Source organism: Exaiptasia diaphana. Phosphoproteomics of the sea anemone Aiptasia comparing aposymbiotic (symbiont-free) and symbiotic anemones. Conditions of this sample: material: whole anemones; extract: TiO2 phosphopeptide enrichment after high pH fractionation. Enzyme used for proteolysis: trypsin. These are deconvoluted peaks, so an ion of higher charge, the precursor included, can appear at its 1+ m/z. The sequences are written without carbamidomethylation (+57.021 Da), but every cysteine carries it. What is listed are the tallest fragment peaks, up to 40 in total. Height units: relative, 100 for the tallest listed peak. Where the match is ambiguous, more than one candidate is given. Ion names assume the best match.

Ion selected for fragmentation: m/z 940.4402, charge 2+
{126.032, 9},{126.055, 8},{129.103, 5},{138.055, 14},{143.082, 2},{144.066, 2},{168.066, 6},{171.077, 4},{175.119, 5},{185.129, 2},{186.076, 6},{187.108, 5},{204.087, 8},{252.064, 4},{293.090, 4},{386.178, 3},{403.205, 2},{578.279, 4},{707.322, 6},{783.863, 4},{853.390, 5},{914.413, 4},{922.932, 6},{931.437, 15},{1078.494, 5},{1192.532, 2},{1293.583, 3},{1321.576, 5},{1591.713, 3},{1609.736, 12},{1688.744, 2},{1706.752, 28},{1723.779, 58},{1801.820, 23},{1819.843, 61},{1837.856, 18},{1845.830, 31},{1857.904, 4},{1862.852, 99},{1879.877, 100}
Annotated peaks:
mz,ion
175.119,y_1
185.129,b_2
386.178,y_3-17
403.205,y_3
578.279,b_5
707.322,b_6
783.863,y_12^2
853.390,b_14^2
914.413,y_7-17
931.437,y_7
1078.494,b_9
1192.532,b_10
1293.583,a_11
1321.576,b_11
1591.713,b_13
1688.744,b_14-17
1879.877,p
What it could be:
1. IAELEEELENERNNR and a sodium ion in place of a proton (+21.982 Da), position not fixed by the fragments (possible)
Neutral mass: 1878.866 Da